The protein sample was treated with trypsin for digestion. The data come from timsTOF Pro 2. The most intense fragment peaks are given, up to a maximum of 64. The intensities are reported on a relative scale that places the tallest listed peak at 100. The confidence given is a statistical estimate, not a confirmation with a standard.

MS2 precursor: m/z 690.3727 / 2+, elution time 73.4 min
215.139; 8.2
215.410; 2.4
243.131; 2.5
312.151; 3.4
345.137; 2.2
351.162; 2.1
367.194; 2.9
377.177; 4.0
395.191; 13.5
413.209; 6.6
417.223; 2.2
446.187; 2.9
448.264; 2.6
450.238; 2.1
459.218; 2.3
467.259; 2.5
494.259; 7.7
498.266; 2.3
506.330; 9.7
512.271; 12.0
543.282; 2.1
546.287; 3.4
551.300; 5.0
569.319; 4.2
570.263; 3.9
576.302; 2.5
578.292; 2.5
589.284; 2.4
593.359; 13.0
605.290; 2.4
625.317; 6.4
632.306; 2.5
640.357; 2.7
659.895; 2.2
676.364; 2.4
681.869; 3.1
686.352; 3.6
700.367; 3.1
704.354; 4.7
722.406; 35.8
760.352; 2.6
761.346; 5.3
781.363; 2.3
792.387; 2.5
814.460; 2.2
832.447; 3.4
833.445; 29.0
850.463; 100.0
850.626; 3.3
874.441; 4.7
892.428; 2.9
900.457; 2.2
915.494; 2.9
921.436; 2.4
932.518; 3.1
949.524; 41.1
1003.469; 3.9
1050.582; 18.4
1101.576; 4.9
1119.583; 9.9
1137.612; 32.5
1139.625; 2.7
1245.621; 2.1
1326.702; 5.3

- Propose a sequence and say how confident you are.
  ELSTVQESFLVK 99%

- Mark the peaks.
  215.139 a2, 243.131 b2, 312.151 b3-H2O, 345.137 int(QES), 413.209 b4-H2O, 417.223 y7-NH3++, 506.330 y4, 512.271 b5-H2O, 569.319 y10++, 593.359 y5, 681.869 parent-NH3++, 722.406 y6, 832.447 y7-H2O, 833.445 y7-NH3, 850.463 y7, 932.518 y8-NH3, 949.524 y8, 1003.469 b9-H2O, 1050.582 y9, 1119.583 y10-H2O, 1137.612 y10

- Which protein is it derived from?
  Alpha-2-macroglobulin-like protein 1 (A2ML1, A8K2U0), residues 228 to 239.

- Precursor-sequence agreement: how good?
  Taking 690.3745 as the calculated m/z, the error equals -2.6 ppm.

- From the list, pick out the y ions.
  y4, y5, y6, y7, y8, y9 and y10.